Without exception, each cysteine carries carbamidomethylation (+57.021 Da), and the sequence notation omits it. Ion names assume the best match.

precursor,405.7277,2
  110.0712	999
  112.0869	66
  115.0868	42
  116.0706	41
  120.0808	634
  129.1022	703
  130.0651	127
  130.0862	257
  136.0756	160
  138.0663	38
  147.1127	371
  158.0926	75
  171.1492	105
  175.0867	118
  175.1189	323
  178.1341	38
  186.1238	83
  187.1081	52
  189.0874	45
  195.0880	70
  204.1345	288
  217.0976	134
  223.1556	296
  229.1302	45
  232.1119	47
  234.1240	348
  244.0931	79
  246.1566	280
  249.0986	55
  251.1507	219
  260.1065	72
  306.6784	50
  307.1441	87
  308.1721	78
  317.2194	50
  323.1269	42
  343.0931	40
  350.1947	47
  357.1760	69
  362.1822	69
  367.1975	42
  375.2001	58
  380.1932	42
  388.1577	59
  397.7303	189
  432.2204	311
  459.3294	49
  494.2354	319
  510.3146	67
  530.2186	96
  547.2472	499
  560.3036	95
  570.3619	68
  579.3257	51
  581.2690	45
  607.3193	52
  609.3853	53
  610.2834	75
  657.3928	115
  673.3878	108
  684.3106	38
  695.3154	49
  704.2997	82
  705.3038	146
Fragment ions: y1 +K at 147.1127, y2 +G at 204.1345, y3 +I at 317.2194, y5 +EN at 560.3036, y6 +I at 673.3878, b2 +HI at 251.1507, b3 +E at 380.1932, b4 +N at 494.2354, b5 +I at 607.3193, y1-H2O at 129.1022, y1-NH3 at 130.0862, y2-H2O at 186.1238, y2-NH3 at 187.1081, b3-H2O at 362.1822, a2 at 223.1556, a5 at 579.3257, int IEN at 357.1760, Imm-H at 110.0712
What it could be:
#1 HIENIGK, probability 0.99
Molecular formula: C35H59N11O11
Explained intensity: 44%
Neutral mass: 809.441 Da

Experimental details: Protein digestion was performed with trypsin. Note that the data were acquired on Orbitrap Exploris 480 with HCD fragmentation.